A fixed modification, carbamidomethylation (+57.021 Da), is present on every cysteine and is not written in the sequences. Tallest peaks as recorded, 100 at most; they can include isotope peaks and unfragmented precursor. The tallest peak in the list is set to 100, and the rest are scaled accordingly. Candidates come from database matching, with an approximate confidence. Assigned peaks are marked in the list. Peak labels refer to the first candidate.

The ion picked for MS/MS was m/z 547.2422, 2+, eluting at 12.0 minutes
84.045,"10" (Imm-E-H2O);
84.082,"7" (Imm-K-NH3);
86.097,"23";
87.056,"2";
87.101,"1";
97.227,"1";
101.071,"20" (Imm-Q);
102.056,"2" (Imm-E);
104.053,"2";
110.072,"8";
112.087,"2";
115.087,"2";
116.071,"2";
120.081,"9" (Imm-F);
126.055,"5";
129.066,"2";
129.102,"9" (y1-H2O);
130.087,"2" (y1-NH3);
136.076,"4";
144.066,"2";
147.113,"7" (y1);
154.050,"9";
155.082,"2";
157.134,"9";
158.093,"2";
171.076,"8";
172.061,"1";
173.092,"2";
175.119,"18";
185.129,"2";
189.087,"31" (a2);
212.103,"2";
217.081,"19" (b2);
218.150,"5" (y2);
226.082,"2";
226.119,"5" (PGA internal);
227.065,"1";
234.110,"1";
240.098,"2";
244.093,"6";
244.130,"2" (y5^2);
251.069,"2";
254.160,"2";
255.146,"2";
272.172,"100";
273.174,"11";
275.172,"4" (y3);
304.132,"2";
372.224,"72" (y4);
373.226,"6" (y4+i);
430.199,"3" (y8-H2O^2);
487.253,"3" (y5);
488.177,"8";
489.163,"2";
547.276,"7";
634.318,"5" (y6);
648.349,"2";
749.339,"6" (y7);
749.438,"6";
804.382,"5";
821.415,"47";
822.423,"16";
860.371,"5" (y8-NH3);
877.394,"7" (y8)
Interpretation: SEQDFDPGAK
Estimated probability: 99%
Could also be: n/a
Mods: none
Molecular formula: C46H68N12O19
Theoretical neutral mass: 1092.4724 Da
Mass error: -2.3 ppm
Matched intensity: 42%
Backbone bonds with an ion: 8 of 9
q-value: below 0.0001
Source protein: Peptidyl-dipeptidase A (MXAN_3581, Q1D6F2)
Position in protein: 512-521
Organism: Myxococcus xanthus
Order not shown by the fragments: S1-E2

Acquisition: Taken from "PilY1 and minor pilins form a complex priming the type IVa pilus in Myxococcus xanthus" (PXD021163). In terms of species, the sample is from Myxococcus xanthus DK 1622. The sample: strain: DK1622 derivative. Peptides were produced with trypsin as the protease. The mass spectrometer used for acquisition was Q Exactive.